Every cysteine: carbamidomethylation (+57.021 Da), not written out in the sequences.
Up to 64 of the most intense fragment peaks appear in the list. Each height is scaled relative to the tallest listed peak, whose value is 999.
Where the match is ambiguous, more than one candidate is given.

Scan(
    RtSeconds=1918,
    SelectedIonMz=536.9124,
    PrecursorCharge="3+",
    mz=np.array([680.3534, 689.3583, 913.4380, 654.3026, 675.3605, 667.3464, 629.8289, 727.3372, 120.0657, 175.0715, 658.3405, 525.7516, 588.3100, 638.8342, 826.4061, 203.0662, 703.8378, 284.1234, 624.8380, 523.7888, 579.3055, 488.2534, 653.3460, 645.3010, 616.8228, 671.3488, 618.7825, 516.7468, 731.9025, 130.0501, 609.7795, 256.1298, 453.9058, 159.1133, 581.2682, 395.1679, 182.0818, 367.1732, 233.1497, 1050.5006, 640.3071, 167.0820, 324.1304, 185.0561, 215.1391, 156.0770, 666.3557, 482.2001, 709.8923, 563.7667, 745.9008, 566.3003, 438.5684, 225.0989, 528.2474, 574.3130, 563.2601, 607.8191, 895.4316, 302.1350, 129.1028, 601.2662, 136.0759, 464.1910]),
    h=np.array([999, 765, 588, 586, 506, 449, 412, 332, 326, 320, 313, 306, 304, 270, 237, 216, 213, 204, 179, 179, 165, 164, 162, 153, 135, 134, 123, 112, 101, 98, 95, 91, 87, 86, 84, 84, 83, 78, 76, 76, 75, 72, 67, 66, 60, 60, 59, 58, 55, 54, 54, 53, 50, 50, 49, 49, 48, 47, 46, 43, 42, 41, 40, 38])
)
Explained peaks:
y1+ +Y 182.0818
y6+ 640.3071
y7+ +S 727.3372
y8+ +V 826.4061
y9+ +S 913.4380
y10+ +H 1050.5006
y10++ 525.7516
y12++ +GE 618.7825
y13++ +A 654.3026
y14++ +V 703.8378
b2+ +DS 203.0662
b3+ +V 302.1350
y9-H2O+ 895.4316
y10-H2O++ 516.7468
y11-H2O++ 581.2682
y12-H2O++ 609.7795
y13-H2O++ 645.3010
b2-H2O+ 185.0561
b3-H2O+ 284.1234
a2+ 175.0715
int. GEH 324.1304
int. AGEH 395.1679
Y immonium 136.0759
Best hit: DSVAGEHSVSGRSSAY
P(correct): 99%
Chemical formula: C65H101N21O27 | Theoretical neutral mass: 1607.7176 Da | Precursor mass error: -1.4 ppm | Explained intensity: 37% | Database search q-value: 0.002 | Termini: one end was not made by the enzyme | Residues whose order the peaks leave open: D1-S2, G5-E6, G11-A15

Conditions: Protein cleavage by Asp-N. Data were collected with HCD fragmentation on Orbitrap Exploris 480.